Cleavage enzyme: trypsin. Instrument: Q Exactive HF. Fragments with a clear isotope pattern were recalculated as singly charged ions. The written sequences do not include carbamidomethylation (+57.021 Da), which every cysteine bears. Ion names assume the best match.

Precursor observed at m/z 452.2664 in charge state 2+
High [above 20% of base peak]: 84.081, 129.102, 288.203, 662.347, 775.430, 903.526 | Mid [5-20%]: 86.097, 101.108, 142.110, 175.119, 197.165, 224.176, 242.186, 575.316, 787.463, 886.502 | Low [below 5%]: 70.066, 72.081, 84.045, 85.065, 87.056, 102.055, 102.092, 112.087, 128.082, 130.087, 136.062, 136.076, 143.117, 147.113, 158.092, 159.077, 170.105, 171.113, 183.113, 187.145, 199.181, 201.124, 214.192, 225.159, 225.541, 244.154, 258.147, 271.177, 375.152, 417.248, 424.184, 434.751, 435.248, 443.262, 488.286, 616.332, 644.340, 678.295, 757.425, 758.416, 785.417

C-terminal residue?
Arginine, symbol R.

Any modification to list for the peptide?
No modifications to list.

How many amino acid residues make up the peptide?
Length: 8 residues.

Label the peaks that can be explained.
175.119  y1
288.203  y2
417.248  y3
488.286  y4
575.316  y5
662.347  y6
775.430  y7
242.186  b2
616.332  b6
158.092  y1-NH3
271.177  y2-NH3
644.340  y6-H2O
757.425  y7-H2O
224.176  b2-H2O
225.159  b2-NH3
101.108  a1
214.192  a2
443.262  p-H2O^2+
903.526  p
159.077  SA internal
183.113  LS-H2O internal
201.124  LS internal
375.152  SSAE internal
84.045  immonium E-H2O
84.081  immonium K-NH3
86.097  immonium L/I
102.055  immonium E
112.087  immonium R-NH3

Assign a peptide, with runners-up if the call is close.
1) KLSSAELR, 99%

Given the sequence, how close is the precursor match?
The expected m/z is 452.2665, making the error -0.3 ppm.